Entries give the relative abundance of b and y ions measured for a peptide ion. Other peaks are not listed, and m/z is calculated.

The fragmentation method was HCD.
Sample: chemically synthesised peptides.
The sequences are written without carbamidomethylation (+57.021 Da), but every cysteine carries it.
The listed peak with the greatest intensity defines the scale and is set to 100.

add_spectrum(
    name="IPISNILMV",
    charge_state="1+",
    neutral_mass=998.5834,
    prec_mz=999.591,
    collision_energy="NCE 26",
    mass=[211.144, 324.228, 411.260, 525.303, 638.387, 751.471, 882.512, 886.507],
    i=[7, 7, 7, 53, 100, 50, 36, 8],
    assignment=["b2", "b3", "b4", "b5", "b6", "b7", "b8", "y8"]
)

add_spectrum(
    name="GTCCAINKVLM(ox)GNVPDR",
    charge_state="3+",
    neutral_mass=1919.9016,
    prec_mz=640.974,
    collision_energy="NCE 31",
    mass=[159.076, 175.119, 319.107, 387.199, 459.229, 486.267, 550.175, 572.811, 600.310, 629.832, 657.331, 686.374, 721.893, 801.908, 804.367, 881.923, 917.451, 1004.465, 1117.549, 1258.657],
    i=[16, 49, 14, 96, 15, 23, 6, 17, 18, 51, 100, 40, 66, 77, 61, 25, 61, 21, 6, 7],
    assignment=["b2", "y1", "b3", "y3", "y8^2", "y4", "b5", "y10^2", "y5", "y11^2", "y6", "y12^2", "y13^2", "y14^2", "y7", "y15^2", "y8", "b9", "b10", "y11"]
)

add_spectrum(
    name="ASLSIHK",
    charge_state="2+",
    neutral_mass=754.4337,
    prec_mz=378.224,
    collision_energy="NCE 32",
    mass=[147.113, 159.076, 284.172, 299.190, 342.706, 397.256, 484.288, 597.372, 684.404],
    i=[36, 35, 99, 7, 22, 8, 100, 45, 45],
    assignment=["y1", "b2", "y2", "y5^2", "y6^2", "y3", "y4", "y5", "y6"]
)

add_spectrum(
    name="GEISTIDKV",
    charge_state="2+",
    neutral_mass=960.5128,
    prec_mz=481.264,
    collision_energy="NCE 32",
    mass=[118.086, 187.071, 246.181, 300.155, 361.208, 387.187, 474.292, 488.235, 575.340, 662.372, 775.456],
    i=[96, 71, 38, 10, 43, 4, 21, 1, 33, 100, 40],
    assignment=["y1", "b2", "y2", "b3", "y3", "b4", "y4", "b5", "y5", "y6", "y7"]
)

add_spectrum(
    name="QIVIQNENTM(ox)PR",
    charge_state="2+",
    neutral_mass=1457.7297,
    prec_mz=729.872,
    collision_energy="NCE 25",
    mass=[175.119, 242.150, 272.172, 341.218, 419.207, 439.195, 454.302, 503.225, 520.255, 559.767, 582.361, 609.301, 634.298, 665.843, 696.404, 763.340, 825.446, 877.383, 939.489, 1005.442, 1040.537, 1118.526, 1187.573, 1217.594, 1330.678],
    i=[1, 85, 38, 71, 13, 1, 19, 19, 11, 24, 7, 13, 21, 3, 3, 24, 2, 80, 1, 100, 2, 78, 4, 73, 2],
    assignment=["y1", "b2", "y2", "b3", "y3", "y7^2", "b4", "y8^2", "y4", "y9^2", "b5", "y10^2", "y5", "y11^2", "b6", "y6", "b7", "y7", "b8", "y8", "b9", "y9", "b10", "y10", "y11"]
)

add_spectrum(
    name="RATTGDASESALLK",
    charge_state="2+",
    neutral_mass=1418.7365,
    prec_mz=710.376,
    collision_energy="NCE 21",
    mass=[147.113, 260.197, 524.239, 531.350, 580.781, 602.289, 637.323, 818.462, 1047.470, 1160.554, 1273.638],
    i=[54, 47, 46, 19, 72, 94, 22, 100, 60, 86, 77],
    assignment=["y1", "y2", "b11^2", "y5", "b12^2", "b6", "b13^2", "y8", "b11", "b12", "b13"]
)

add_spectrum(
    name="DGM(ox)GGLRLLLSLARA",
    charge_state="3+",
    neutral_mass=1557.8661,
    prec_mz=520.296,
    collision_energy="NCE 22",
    mass=[173.056, 259.158, 315.700, 317.193, 320.091, 352.163, 408.705, 430.277, 465.247, 506.835, 517.309, 521.789, 563.377, 565.305, 591.888, 620.398, 621.847, 630.393, 693.916, 703.319, 743.477, 816.403, 929.487],
    i=[3, 9, 14, 21, 10, 5, 18, 19, 34, 8, 68, 23, 4, 10, 12, 100, 5, 52, 8, 3, 5, 11, 17],
    assignment=["b2", "y5^2", "y6^2", "y3", "b3", "b7^2", "b8^2", "y4", "b9^2", "y9^2", "y5", "b10^2", "y10^2", "b11^2", "y11^2", "y12^2", "b12^2", "y6", "y13^2", "b7", "y7", "b8", "b9"]
)

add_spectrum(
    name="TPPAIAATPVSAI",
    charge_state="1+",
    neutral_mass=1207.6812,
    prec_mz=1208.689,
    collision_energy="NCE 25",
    mass=[199.108, 290.171, 296.160, 367.198, 389.239, 480.282, 486.292, 551.319, 587.340, 622.356, 658.377, 723.404, 729.414, 820.456, 842.498, 919.525, 1006.557, 1010.588, 1077.594, 1107.641],
    i=[2, 1, 1, 5, 1, 15, 28, 19, 16, 35, 3, 100, 6, 3, 3, 17, 7, 8, 14, 5],
    assignment=["b2", "y3", "b3", "b4", "y4", "b5", "y5", "b6", "y6", "b7", "y7", "b8", "y8", "b9", "y9", "b10", "b11", "y11", "b12", "y12"]
)

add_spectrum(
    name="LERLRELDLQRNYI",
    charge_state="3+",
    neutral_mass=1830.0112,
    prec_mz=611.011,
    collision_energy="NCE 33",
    mass=[132.102, 243.134, 295.165, 334.714, 399.235, 455.777, 513.291, 565.309, 569.833, 633.862, 660.357, 668.420, 693.368, 716.899, 806.452, 859.471, 921.479, 1034.563, 1163.605],
    i=[7, 3, 2, 7, 7, 4, 100, 4, 6, 11, 2, 2, 12, 8, 37, 2, 7, 5, 2],
    assignment=["y1", "b2", "y2", "b5^2", "b3", "b7^2", "b8^2", "y4", "b9^2", "b10^2", "y10^2", "b5", "y5", "y11^2", "y6", "y13^2", "y7", "y8", "y9"]
)

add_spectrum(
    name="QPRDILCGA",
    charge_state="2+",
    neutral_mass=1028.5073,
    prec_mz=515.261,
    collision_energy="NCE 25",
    mass=[147.076, 307.107, 362.211, 442.226, 610.331, 723.415, 883.445],
    i=[65, 100, 12, 17, 14, 61, 27],
    assignment=["y2", "y3", "b6^2", "b7^2", "b5", "b6", "b7"]
)